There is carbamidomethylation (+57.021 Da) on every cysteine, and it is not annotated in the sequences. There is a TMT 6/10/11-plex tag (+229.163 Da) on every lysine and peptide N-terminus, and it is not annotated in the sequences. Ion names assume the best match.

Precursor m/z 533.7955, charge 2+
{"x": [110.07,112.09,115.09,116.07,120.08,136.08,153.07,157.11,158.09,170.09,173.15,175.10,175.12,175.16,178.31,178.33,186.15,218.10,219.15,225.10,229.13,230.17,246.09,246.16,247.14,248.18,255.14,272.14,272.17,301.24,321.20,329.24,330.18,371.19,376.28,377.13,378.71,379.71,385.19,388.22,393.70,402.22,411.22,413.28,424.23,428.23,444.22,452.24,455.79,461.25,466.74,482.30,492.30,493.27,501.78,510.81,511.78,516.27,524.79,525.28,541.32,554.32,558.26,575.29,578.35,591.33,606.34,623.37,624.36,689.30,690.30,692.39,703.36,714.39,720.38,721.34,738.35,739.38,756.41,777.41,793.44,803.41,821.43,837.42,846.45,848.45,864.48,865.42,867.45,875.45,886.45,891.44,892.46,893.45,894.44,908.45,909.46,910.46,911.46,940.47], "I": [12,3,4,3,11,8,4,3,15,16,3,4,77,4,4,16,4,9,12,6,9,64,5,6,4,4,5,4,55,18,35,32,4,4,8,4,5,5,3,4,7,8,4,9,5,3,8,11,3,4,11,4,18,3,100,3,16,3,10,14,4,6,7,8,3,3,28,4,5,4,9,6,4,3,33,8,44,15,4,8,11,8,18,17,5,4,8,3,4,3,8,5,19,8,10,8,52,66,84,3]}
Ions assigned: 175.12 = y1, 246.16 = y2, 461.25 = y4, 575.29 = y5, 738.35 = y6, 329.24 = b1, 492.30 = b2, 606.34 = b3, 720.38 = b4, 821.43 = b5, 157.11 = y1-H2O, 158.09 = y1-NH3, 229.13 = y2-NH3, 330.18 = y3-NH3, 444.22 = y4-NH3, 558.26 = y5-NH3, 703.36 = b4-NH3, 875.45 = b6-NH3, 301.24 = a1, 578.35 = a3, 692.39 = a4, 793.44 = a5, 524.79 = prec-H2O 2+, 525.28 = prec-NH3 2+, 112.09 = imm. R-NH3, 136.08 = imm. Y, 230.17 = intact tag
Peptide call: VYNNTAR - firm, 99%
PTMs: only the fixed ones
Theoretical neutral mass: 1065.5770 Da
Precursor mass error: -0.5 ppm
Share of listed intensity explained: 36%
From protein: Ribonucleoside-diphosphate reductase large subunit (RRM1, P23921)
Position in protein: 278-284
Organism: Homo sapiens

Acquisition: The sample analysed here came from Homo sapiens. Conditions of this sample: material: cultured cells. The sample was digested using trypsin. Measured on Orbitrap Fusion Lumos (HCD).